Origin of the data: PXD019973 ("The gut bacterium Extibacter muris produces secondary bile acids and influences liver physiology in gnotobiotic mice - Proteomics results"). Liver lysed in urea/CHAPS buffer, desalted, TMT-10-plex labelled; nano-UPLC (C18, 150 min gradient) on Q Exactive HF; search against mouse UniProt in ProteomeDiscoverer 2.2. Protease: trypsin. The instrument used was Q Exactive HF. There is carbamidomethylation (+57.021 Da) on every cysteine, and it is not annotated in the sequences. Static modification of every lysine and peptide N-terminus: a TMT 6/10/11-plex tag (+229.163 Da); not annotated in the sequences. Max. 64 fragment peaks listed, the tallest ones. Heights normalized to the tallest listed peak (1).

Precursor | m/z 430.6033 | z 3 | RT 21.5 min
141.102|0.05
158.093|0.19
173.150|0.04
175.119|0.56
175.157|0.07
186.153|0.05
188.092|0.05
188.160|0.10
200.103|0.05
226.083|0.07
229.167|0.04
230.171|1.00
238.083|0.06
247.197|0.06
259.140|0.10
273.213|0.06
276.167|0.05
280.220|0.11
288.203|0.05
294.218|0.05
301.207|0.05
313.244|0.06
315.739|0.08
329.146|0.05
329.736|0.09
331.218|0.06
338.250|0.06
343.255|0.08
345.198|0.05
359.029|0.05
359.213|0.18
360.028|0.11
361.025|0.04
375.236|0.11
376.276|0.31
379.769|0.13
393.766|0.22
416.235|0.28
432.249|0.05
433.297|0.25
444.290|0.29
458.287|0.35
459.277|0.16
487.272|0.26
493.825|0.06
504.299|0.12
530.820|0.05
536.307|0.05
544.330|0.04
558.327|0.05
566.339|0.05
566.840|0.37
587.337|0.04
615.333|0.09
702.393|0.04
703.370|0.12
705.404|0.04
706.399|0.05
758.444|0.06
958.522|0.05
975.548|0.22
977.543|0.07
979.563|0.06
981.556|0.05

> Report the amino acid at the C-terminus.
Arginine (R)

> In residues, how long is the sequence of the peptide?
Residues: 7.

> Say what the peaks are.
{"230.171": "tag ion", "175.119": "y1", "458.287": "b4^2", "393.766": "b3^2", "158.093": "y1-NH3", "703.370": "y6", "375.236": "y3", "259.140": "y2-NH3", "329.736": "b2^2", "276.167": "y2", "329.146": "internal AQE", "294.218": "b1^2"}

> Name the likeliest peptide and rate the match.
KAQEVTR
P(correct): 99%